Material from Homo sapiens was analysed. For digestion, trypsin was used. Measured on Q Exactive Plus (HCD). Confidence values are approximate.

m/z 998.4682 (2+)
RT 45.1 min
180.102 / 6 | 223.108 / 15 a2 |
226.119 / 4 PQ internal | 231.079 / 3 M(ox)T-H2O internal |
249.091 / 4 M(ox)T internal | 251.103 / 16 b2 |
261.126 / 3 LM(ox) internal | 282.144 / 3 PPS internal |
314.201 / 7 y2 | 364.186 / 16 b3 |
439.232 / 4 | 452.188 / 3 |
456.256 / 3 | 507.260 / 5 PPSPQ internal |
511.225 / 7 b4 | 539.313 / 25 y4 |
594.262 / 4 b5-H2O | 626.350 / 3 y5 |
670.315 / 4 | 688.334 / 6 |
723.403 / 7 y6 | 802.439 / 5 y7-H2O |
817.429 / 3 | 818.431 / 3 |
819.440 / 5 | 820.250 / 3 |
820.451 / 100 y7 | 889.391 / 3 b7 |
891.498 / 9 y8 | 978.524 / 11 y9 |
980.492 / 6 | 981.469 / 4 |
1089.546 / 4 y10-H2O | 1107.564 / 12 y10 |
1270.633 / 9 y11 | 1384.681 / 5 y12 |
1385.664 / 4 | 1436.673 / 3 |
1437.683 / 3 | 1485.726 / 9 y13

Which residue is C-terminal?
K (lysine).

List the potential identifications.
1. SYLM(ox)TNYESAPPSPQYK(+4): high

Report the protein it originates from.
Gamma-glutamylcyclotransferase (GGCT, O75223), residues 124 to 140.

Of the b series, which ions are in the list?
b2, b3, b4 and b7.